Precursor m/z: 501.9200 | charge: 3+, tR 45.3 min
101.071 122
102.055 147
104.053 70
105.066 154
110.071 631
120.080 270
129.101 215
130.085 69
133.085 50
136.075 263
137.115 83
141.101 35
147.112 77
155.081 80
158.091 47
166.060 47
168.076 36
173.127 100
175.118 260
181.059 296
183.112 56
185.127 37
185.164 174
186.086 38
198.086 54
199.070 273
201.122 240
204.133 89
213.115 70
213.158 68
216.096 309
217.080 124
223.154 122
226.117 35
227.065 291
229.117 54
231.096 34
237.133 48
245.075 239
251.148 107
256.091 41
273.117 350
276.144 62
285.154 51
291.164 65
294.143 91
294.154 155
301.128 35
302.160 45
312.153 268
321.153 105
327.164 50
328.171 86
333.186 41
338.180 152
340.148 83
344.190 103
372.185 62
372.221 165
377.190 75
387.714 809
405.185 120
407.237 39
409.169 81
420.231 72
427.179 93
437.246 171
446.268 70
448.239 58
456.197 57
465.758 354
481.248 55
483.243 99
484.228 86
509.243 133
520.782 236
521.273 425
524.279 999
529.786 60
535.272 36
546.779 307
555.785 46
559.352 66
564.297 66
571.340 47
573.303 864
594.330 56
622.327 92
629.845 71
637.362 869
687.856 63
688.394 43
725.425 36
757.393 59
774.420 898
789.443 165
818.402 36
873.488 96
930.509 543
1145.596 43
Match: EDISQGVHISVYR with an M+1 precursor
Conf.: fairly high, 90%
Chemical formula: C65H103N19O22 | Calculated monoisotopic mass: 1501.7525 Da | Cleavages seen: 11 of 12 | From protein: U4/U6 small nuclear ribonucleoprotein Prp3 (PRPF3, O43395) | Position in protein: 535-547 | Protein's organism: Homo sapiens | Precursor neutral mass: 1502.738 Da (M+1 peak) | Residues the ladder does not order: E1-D2
What each peak is: y1 = 175.118 | y2 = 338.180 | y3 = 437.246 | y4 = 524.279 | y5 = 637.362 | y6 = 774.420 | y6^2+ = 387.714 | y7 = 873.488 | y8 = 930.509 | y8^2+ = 465.758 | y9^2+ = 529.786 | y10 = 1145.596 | y10^2+ = 573.303 | y11^2+ = 629.845 | y11^3+ = 420.231 | b2 = 245.075 | y1-NH3 = 158.091 | y2-NH3 = 321.153 | y6-NH3 = 757.393 | y9-H2O^2+ = 520.782 | y9-NH3^2+ = 521.273 | y10-H2O^2+ = 564.297 | b2-H2O = 227.065 | b3-H2O = 340.148 | b4-H2O = 427.179 | a1 = 102.055 | a2 = 217.080 | internal-IS-CO = 173.127 | internal-IS-H2O = 183.112 | internal-QG = 186.086 | internal-SQ-H2O = 198.086 | internal-IS = 201.122 | internal-SQ = 216.096 | internal-HI-CO = 223.154 | internal-DI = 229.117 | internal-VH = 237.133 | internal-HI = 251.148 | internal-SQG = 273.117 | internal-QGV = 285.154 | internal-GVH = 294.154 | internal-SQGV = 372.185 | internal-GVHI = 407.237 | imm(Q) = 101.071 | imm(H) = 110.071 | imm(Y) = 136.075

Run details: Origin (species): Homo sapiens. The sample: strain: HEK293; material: cells; method: SILAC labelling; fraction: 06. For digestion, trypsin was used. The spectra were recorded with HCD fragmentation.